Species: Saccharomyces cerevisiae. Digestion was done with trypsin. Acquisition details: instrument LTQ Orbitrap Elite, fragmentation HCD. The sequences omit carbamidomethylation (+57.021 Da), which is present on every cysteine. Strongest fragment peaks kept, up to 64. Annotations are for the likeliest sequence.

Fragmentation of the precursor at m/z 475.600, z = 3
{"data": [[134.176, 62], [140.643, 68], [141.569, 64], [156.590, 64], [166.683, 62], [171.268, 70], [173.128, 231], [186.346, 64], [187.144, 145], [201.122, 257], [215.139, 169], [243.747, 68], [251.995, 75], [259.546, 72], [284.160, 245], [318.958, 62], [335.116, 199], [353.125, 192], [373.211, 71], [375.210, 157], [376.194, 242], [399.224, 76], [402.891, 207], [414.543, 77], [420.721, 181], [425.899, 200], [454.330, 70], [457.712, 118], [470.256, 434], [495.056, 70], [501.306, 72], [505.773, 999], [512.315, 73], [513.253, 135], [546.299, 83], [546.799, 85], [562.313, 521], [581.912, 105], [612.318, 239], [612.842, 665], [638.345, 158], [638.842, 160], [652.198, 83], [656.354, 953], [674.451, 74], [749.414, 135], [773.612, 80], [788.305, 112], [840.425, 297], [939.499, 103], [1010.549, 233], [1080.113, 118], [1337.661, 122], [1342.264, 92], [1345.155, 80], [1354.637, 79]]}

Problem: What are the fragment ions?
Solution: 505.773 -> y9(2+), 656.354 -> y12(2+), 612.842 -> y11(2+), 562.313 -> y10(2+), 470.256 -> y8(2+), 840.425 -> y7, 201.122 -> b2, 284.160 -> b3-18, 376.194 -> y4, 612.318 -> y6, 1010.549 -> y9, 173.128 -> a2, 420.721 -> y7(2+), 215.139 -> internal TL, 375.210 -> y10(3+), 187.144 -> internal TL-28, 513.253 -> y5, 939.499 -> y8, 399.224 -> internal AVK[+100.0160], 373.211 -> internal STLA

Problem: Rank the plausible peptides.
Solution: ISTLAVK[+100.0160]VHGGSR (confident, 99%)